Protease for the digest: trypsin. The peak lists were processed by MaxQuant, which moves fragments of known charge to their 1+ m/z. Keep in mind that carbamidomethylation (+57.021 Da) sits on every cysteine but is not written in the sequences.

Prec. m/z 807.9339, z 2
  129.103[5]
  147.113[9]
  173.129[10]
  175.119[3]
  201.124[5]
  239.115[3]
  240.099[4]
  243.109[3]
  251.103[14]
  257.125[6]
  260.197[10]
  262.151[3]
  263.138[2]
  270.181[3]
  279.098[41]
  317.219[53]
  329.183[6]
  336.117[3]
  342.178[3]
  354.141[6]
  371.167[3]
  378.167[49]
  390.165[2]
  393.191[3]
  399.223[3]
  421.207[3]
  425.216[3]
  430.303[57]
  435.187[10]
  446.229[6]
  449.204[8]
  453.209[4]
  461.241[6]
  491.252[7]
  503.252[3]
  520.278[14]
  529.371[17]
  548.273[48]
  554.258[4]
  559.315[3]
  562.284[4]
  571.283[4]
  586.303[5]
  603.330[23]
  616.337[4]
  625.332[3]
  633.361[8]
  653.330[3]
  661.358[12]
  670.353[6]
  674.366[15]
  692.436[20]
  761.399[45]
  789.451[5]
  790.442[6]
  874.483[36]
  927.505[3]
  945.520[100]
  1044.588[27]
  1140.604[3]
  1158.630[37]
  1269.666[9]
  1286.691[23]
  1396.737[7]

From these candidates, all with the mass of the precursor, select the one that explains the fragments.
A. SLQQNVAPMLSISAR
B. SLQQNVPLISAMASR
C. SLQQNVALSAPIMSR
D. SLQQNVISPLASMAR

C; SLQQNVALSAPIMSR.

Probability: 0.99
Peaks accounted for: 175.12 y1 | 262.15 y2 | 393.19 y3 | 603.33 y5 | 674.37 y6 | 761.40 y7 | 874.48 y8 | 945.52 y9 | 1044.59 y10 | 1158.63 y11 | 1286.69 y12 | 201.12 b2 | 329.18 b3 | 571.28 b5 | 670.35 b6 | 586.30 y5-NH3 | 927.51 y9-H2O | 1269.67 y12-NH3 | 1396.74 y13-H2O | 554.26 b5-NH3 | 653.33 b6-NH3 | 173.13 a2 | 243.11 int. QN | 257.13 int. QQ | 342.18 int. QNV | 371.17 int. QQN